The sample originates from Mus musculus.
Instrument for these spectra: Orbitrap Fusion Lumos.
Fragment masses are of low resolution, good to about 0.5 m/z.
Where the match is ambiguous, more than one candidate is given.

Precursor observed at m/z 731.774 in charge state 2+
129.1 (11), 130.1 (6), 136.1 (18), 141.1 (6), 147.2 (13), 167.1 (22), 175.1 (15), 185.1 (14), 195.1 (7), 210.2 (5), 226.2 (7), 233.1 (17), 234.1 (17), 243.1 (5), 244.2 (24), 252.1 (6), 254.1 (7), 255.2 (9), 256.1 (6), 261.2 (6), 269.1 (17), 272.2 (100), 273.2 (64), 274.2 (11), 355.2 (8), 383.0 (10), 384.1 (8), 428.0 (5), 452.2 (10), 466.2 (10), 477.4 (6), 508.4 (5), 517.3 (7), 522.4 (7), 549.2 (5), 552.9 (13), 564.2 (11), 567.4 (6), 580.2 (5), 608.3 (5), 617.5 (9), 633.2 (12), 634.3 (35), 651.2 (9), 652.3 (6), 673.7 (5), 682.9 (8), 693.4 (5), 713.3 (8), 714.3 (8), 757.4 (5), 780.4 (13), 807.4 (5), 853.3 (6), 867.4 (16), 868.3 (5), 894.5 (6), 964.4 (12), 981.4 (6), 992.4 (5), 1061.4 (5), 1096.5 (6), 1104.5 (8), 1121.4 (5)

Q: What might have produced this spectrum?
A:
1. EMAS(ph)PSSESNESK - near certain

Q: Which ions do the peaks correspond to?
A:
233.1  a2
234.1  y2
867.4  y8
780.4  y7
147.2  y1
552.9  y11-H3PO4++
964.4  y9
129.1  y1-H2O
564.2  y5
682.9  prec-H3PO4++
1104.5  y11-H3PO4
517.3  y10-H3PO4++
261.2  b2
243.1  b2-H2O
868.3  y8 13C
693.4  y6

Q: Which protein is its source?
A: SEC23-interacting protein (Sec23ip, Q6NZC7), residues 732 to 744.